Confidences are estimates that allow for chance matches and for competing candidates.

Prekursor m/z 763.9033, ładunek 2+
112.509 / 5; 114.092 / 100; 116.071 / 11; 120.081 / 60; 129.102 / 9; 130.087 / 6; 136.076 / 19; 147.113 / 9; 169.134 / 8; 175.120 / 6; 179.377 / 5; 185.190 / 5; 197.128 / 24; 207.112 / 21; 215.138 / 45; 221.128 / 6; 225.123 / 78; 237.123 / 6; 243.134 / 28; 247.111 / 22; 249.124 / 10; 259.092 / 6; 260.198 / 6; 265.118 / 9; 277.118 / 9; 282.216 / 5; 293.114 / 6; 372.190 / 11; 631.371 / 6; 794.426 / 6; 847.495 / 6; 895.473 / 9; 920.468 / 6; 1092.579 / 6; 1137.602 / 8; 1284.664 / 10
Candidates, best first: {"(+42.01)-VTFELTYEELLK": 0.99}
Modified residues: acetylation on the N-terminus | Formula: C72H111N13O23 | Monoisotopic mass: 1525.7916 Da | Precursor mass error: +0.3 ppm | Protein: Inter-alpha-trypsin inhibitor heavy chain H3 (ITIH3, Q06033) | Location: 150-161 | Order taken from the database: V1-T2, E4-L5, E8-L10
Annotation:
* 147.113 = y1
* 260.198 = y2
* 631.371 = y5
* 794.426 = y6
* 895.473 = y7
* 1137.602 = y9
* 1284.664 = y10
* 243.134 = b2
* 129.102 = y1-H2O
* 130.087 = y1-NH3
* 225.123 = b2-H2O
* 372.190 = b3-H2O
* 114.092 = a1
* 215.138 = a2
* 221.128 = int. TF-CO
* 237.123 = int. TY-CO
* 249.124 = int. TF
* 259.092 = int. EE
* 265.118 = int. TY
* 277.118 = int. FE
* 293.114 = int. YE
* 120.081 = imm(F)
* 136.076 = imm(Y)

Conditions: In terms of species, the sample is from Homo sapiens. Experimental condition: health: Merkel cell carcinoma; material: extracellular vesicles (exosomes) from cell culture; strain: MKL1. The digesting enzyme was trypsin. Fragmentation type: HCD.